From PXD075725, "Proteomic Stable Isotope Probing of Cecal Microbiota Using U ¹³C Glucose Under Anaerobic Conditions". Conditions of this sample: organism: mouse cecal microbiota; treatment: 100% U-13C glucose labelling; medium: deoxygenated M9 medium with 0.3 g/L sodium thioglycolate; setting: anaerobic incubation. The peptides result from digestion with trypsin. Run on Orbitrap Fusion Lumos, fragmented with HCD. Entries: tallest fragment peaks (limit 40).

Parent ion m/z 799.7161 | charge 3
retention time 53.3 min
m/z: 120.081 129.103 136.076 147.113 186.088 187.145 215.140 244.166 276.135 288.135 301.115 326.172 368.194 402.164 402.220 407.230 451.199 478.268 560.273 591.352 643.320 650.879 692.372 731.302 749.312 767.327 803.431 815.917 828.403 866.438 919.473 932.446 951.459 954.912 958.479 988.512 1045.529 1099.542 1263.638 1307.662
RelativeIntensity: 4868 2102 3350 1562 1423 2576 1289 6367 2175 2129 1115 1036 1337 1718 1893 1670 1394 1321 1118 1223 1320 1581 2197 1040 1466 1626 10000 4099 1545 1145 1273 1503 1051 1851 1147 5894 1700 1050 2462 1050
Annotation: 147.113 y1 +K, 244.166 y2 +P, 407.230 y3 +Y, 478.268 y4 +A, 591.352 y5 +I, 803.431 y7 +PD, 402.220 y7^2, 988.512 y9 +GQ, 1263.638 y11 +FQ, 815.917 y15^2, 866.438 y16^2 +T, 186.088 b2 +AN, 301.115 b3 +D, 402.164 b4 +T, 767.327 b7 +YTT, 129.103 y1-18, 1099.542 y10-17, 749.312 b7-18, 276.135 FQ internal, 326.172 PDI internal, 368.194 PNGV internal, 560.273 PDIAY internal, 643.320 PNGVFQ internal, 120.081 immonium F, 136.076 immonium Y
Sequence: ANDTYTTPNGVFQGQPDIAYPK
Conf.: 99%
Close rivals: none in contention
Mods: none; Elemental formula: C107H157N27O36; Bond coverage: 13 of 21; Observed mass: 2396.126 Da; Order not fixed by the main ion series: A1-N2, Y5-T6, P8-V11, F12-Q13, G14-Q15, P16-D17